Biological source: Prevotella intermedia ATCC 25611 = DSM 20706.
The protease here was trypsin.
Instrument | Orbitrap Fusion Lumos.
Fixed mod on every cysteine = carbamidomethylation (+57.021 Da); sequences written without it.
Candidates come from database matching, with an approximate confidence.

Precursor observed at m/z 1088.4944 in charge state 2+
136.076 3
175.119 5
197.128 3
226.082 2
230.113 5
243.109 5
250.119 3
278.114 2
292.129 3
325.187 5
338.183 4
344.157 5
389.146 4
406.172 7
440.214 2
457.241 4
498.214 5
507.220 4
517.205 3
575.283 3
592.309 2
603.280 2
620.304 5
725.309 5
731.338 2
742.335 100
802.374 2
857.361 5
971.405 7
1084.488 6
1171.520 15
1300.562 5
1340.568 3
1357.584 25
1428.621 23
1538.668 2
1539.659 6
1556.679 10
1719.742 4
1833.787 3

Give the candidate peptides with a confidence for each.
ITQNYQAGESLNDPFCYR [99%]

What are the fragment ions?
| m/z | ion |
|---|---|
| 136.076 | imm. Y |
| 175.119 | y1 |
| 197.128 | b2-H2O |
| 230.113 | int(TQ) |
| 243.109 | int(QN) |
| 250.119 | int(NY-CO) |
| 278.114 | int(NY) |
| 292.129 | int(YQ) |
| 325.187 | b3-H2O |
| 338.183 | y2 |
| 344.157 | int(TQN) |
| 406.172 | int(QNY) |
| 440.214 | b4-NH3 |
| 457.241 | b4 |
| 498.214 | y3 |
| 507.220 | int(TQNY) |
| 592.309 | a5 |
| 603.280 | b5-NH3 |
| 620.304 | b5 |
| 725.309 | y5-NH3 |
| 731.338 | b6-NH3 |
| 742.335 | y5 |
| 802.374 | b7-NH3 |
| 857.361 | y6 |
| 971.405 | y7 |
| 1084.488 | y8 |
| 1171.520 | y9 |
| 1300.562 | y10 |
| 1340.568 | y11-NH3 |
| 1357.584 | y11 |
| 1428.621 | y12 |
| 1538.668 | y13-H2O |
| 1539.659 | y13-NH3 |
| 1556.679 | y13 |
| 1719.742 | y14 |
| 1833.787 | y15 |

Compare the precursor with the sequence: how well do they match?
Computed m/z 1088.4918, giving +2.4 ppm error.

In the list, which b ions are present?
b4 and b5.

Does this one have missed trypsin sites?
No site was missed.